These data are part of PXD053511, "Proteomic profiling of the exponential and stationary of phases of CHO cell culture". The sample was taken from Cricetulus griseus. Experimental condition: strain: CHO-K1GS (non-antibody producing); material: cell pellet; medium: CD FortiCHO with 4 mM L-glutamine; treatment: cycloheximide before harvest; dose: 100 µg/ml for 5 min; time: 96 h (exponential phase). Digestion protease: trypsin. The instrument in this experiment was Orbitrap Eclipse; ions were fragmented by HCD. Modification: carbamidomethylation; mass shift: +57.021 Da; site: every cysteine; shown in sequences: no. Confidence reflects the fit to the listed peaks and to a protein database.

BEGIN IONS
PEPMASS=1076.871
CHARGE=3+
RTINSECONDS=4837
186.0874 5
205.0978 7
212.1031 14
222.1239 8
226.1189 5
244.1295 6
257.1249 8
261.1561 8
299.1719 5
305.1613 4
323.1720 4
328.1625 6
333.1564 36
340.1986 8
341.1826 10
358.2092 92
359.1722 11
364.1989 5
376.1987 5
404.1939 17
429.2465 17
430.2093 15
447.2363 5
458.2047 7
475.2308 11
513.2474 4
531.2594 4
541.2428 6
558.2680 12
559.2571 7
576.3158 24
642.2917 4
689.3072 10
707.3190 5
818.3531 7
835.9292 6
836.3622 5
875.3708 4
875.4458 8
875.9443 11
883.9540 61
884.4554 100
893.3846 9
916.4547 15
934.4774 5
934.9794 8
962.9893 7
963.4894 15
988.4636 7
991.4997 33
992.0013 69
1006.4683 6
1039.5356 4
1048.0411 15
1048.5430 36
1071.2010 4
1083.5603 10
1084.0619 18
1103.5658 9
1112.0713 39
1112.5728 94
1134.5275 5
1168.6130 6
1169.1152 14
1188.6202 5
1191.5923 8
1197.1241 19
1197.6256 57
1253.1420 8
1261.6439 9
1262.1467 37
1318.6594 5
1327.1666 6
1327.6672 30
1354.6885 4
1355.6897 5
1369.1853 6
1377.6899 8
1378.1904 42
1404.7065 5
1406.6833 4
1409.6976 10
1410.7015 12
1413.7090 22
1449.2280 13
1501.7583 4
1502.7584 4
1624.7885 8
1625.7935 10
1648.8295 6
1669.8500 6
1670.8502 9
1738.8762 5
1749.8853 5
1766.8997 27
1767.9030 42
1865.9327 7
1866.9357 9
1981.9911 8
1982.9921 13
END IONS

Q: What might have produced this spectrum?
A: FGQAATMEGIGAIGGTPPAFNRPAPGADFAPNK - secure

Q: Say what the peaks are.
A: 261.1561: y(2), 358.2092: y(3), 429.2465: y(4), 576.3158: y(5), 916.4547: y(9), 1354.6885: y(13), 1501.7583: y(14), 1669.8500: y(16), 1766.8997: y(17), 883.9540: y(17)^2, 934.4774: y(18)^2, 962.9893: y(19)^2, 1981.9911: y(20), 991.4997: y(20)^2, 1048.0411: y(21)^2, 1083.5603: y(22)^2, 1112.0713: y(23)^2, 1168.6130: y(24)^2, 1197.1241: y(25)^2, 1261.6439: y(26)^2, 1377.6899: y(28)^2, 205.0978: b(2), 333.1564: b(3), 404.1939: b(4), 475.2308: b(5), 707.3190: b(7), 836.3622: b(8), 893.3846: b(9), 1006.4683: b(10), 1134.5275: b(12), 244.1295: y(2)-NH3, 340.1986: y(3)-H2O, 341.1826: y(3)-NH3, 1749.8853: y(17)-NH3, 875.4458: y(17)-NH3^2, 1039.5356: y(21)-NH3^2, 1103.5658: y(23)-NH3^2, 1188.6202: y(25)-NH3^2, 1253.1420: y(26)-NH3^2, 1318.6594: y(27)-NH3^2, 1369.1853: y(28)-NH3^2, 1404.7065: y(29)-NH3^2, 458.2047: b(5)-NH3, 558.2680: b(6)-H2O, 559.2571: b(6)-NH3, 689.3072: b(7)-H2O, 818.3531: b(8)-H2O, 875.3708: b(9)-H2O, 988.4636: b(10)-H2O, 305.1613: a(3), 376.1987: a(4), 447.2363: a(5), 1071.2010: parent-NH3^3, 186.0874: int(GQ), 212.1031: int(PN), 226.1189: int(APG), 257.1249: int(GQA), 299.1719: int(GIGA), 323.1720: int(PAPG), 328.1625: int(GQAA), 430.2093: int(PAFN), 875.9443: y(17)-NH3^2 iso1, 884.4554: y(17)^2 iso1, 934.9794: y(18)^2 iso1, 963.4894: y(19)^2 iso1, 992.0013: y(20)^2 iso1, 1084.0619: y(22)^2 iso1, 1112.5728: y(23)^2 iso1, 1169.1152: y(24)^2 iso1, 1355.6897: y(13) iso1, 1502.7584: y(14) iso1, 1670.8502: y(16) iso1, 1767.9030: y(17) iso1, 1982.9921: y(20) iso1

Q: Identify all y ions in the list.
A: y2, y3, y4, y5, y9, y13, y14, y16, y17, y18, y19, y20, y21, y22, y23, y24, y25, y26 and y28.

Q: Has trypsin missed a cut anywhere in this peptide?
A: Count: 0.

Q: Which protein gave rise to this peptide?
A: Non-POU domain-containing octamer-binding protein (Nono, A0A8C2L8F1), residues 436 to 468.

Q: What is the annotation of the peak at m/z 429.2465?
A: m/z 429.2465 is y(4): the last 4 residues (APNK), charge 1+.